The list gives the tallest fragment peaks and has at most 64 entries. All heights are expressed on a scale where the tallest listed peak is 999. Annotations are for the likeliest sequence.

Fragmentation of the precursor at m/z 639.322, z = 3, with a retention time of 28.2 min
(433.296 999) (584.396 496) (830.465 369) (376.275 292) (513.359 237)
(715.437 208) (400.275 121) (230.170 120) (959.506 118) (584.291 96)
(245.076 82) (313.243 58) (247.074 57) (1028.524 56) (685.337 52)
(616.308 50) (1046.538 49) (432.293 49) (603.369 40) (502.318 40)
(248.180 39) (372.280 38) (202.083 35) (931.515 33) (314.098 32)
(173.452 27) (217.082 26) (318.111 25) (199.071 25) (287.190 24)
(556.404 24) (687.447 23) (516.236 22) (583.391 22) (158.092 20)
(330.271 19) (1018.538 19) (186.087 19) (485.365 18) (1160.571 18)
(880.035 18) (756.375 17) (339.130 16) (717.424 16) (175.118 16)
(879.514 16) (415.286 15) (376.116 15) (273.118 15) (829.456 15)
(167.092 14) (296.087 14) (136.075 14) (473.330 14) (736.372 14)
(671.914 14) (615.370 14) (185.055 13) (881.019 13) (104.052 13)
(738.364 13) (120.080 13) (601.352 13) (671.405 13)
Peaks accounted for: 376.275 is y1 +K[TMT6plex], 433.296 is y2 +G, 584.291 is y3 +C[Trioxidation], 685.337 is y4 +T, 756.375 is y5 +A, 287.190 is b1 +[TMT6plex]-G, 400.275 is b2 +I, 513.359 is b3 +L, 584.396 is b4 +A, 715.437 is b5 +M, 830.465 is b6 +D, 959.506 is b7 +E, 1046.538 is b8 +S, 1160.571 is b9 +N, 415.286 is y2-H2O, 738.364 is y5-H2O, 1028.524 is b8-H2O, 372.280 is a2, 485.365 is a3, 556.404 is a4, 931.515 is a7, 1018.538 is a8, 158.092 is internal NA-CO, 186.087 is internal NA, 199.071 is internal ES-H2O, 202.083 is internal SN, 217.082 is internal ES, 245.076 is internal DE, 247.074 is internal MD, 273.118 is internal SNA, 318.111 is internal AMD, 376.116 is internal MDE, 104.052 is imm(M), 230.170 is cleaved tag
ID: [TMT6plex]-GILAMDESNATC[Trioxidation]GK[TMT6plex]
How sure: probable, 90%
Modified residues: a TMT 6/10/11-plex tag on the N-terminus, trioxidation on C12 and a TMT 6/10/11-plex tag on K14; Intensity explained: 85%; Bond coverage: 13 of 13; Precursor neutral mass: 1914.944 Da; Order not fixed by the main ion series: none

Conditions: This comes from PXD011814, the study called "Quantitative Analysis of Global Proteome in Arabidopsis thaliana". Sampled organism(s): Arabidopsis thaliana. enzyme=trypsin. MS/MS on Q Exactive, fragmentation by HCD.